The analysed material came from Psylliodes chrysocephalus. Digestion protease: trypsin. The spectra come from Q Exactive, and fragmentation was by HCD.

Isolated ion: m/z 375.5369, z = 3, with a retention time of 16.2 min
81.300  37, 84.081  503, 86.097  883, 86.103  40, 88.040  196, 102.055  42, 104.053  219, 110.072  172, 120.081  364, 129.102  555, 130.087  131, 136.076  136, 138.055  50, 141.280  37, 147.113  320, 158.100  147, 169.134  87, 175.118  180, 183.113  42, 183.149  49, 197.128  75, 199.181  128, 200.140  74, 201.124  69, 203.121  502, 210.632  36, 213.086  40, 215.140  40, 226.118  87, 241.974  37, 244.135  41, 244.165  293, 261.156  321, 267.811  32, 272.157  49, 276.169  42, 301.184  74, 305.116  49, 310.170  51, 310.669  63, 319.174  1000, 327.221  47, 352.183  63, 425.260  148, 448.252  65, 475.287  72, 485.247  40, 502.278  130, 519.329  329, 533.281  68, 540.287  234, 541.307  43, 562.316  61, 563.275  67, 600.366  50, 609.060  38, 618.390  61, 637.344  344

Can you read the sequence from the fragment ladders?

For precursor m/z 375.5369 and charge 3+: neutral mass 1123.589 Da.

y ladder, read from the C-terminal end, beginning with water plus a proton (19.018):
y1 147.113: +128.095 = K
y2 261.156: +114.043 = N
y4 475.287: +214.131 = a gap that may be L/I + T (this step gives no order)
y5 562.316: +87.029 = S
From the final y ion to the full peptide (MH+): 562.28 = a gap, not read here

b ions in order from the N-terminus, measured from a proton (1.007):
b2 200.140: +199.133 = a gap that may be A + K (this step gives no order)
b3 301.184: +101.044 = T
b4 448.252: +147.068 = F
b5 563.275: +115.023 = D

That gives (199.133 Da)TFDS(214.131 Da)NK; these steps do not settle the rest.

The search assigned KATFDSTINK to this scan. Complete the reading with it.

KA accounts for the 199.133 gap (calc. 199.132).
TI accounts for the 214.131 gap (calc. 214.132).
Calculated mass 1123.587 Da; observed 1123.589 Da.

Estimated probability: 0.99
Peak identities:
- imm L/I, 86.10
- y1-H2O, 129.10
- imm K-NH3, 84.08
- imm F, 120.08
- y2, 261.16
- y1, 147.11
- imm D, 88.04
- y1-NH3, 130.09
- b3, 301.18
- b2, 200.14
- y4, 475.29
- b5, 563.28
- b4, 448.25
- y5, 562.32
- b2-NH3, 183.11